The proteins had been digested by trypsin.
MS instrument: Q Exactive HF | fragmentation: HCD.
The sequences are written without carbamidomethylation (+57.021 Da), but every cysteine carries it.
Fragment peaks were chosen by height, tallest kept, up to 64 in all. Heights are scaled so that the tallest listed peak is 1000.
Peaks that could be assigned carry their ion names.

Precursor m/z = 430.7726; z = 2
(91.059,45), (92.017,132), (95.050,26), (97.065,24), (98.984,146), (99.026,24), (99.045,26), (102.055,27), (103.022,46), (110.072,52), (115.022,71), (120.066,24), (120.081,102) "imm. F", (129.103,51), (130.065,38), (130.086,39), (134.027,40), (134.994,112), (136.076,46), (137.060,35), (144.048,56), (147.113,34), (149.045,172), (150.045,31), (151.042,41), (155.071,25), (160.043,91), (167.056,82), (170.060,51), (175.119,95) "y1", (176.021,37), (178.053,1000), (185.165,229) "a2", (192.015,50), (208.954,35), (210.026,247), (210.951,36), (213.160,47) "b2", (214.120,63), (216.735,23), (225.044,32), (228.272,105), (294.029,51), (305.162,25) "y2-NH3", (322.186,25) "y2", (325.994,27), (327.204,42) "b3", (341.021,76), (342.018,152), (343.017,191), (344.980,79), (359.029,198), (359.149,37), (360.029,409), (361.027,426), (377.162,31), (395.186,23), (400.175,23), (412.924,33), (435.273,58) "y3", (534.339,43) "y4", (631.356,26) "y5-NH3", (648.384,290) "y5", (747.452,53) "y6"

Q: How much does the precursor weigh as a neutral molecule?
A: Result 859.531 Da; calc: (m/z − 1.00728) × 2.

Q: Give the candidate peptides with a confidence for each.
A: LVNVIFR
P(correct): 0.99
Close rivals: none

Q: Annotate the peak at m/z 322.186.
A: The ion y2 accounts for m/z 322.186: the last 2 residues (FR), charge 1+.

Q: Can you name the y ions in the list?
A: y1, y2, y3, y4, y5 and y6.

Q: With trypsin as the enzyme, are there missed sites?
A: No.

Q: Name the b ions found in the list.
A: b2 and b3.